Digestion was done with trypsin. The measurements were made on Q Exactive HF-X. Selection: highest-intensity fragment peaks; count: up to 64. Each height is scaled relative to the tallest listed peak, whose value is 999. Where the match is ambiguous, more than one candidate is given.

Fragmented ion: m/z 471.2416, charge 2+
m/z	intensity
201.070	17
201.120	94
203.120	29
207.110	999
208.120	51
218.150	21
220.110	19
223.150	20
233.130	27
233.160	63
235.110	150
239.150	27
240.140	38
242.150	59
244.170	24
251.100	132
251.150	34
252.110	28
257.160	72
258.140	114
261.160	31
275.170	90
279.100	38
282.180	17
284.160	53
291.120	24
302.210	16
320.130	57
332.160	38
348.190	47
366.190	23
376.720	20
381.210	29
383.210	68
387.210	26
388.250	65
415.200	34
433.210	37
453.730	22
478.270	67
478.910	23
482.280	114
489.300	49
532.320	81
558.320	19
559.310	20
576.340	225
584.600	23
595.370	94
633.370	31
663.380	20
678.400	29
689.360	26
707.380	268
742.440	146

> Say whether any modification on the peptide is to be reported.
No, nothing to report.

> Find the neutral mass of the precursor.
First m/z − 1.00728, then × 2: 940.469 Da.

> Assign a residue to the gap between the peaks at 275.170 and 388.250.
A residue mass of 113.084, that of leucine or isoleucine (L/I), matches the observed gap of 113.080.

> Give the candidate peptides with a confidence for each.
  SFMSTLQK, probability 0.99

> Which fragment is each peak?
a2	207.110
b2	235.110
internal-LQ	242.150
y2-H2O	257.160
y2-NH3	258.140
y2	275.170
internal-MST	320.130
y3	388.250
internal-MSTL	433.210
y4	489.300
y5-H2O	558.320
y5-NH3	559.310
y5	576.340
y6-H2O	689.360
y6	707.380

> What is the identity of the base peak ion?
m/z 207.110 is identified as a2, representing the first 2 residues (SF), charge 1+, minus CO.

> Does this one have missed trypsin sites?
It has none.

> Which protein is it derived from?
Apolipoprotein A-IV (Apoa4, P02651), residues 353 to 360.